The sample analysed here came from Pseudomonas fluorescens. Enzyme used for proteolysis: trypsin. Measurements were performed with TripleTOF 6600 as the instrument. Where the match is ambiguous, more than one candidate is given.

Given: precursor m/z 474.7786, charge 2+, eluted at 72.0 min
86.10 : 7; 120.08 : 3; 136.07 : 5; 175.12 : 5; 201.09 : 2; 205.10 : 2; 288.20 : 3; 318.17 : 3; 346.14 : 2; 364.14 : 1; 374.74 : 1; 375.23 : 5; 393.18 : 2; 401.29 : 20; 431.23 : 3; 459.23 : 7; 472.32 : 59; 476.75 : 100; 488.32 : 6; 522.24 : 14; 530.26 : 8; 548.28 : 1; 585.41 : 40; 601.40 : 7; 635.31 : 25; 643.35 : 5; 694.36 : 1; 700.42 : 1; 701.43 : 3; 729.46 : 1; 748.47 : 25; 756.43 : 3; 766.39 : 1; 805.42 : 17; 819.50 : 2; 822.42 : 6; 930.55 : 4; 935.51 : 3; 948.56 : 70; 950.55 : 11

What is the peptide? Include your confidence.
EAYLALIR (very high)

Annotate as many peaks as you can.
175.12 = y1; 288.20 = y2; 401.29 = y3; 472.32 = y4; 585.41 = y5; 748.47 = y6; 374.74 = y6++; 819.50 = y7; 364.14 = b3; 548.28 = b5; 346.14 = b3-H2O; 459.23 = b4-H2O; 530.26 = b5-H2O; 643.35 = b6-H2O; 756.43 = b7-H2O; 86.10 = imm(L/I); 136.07 = imm(Y)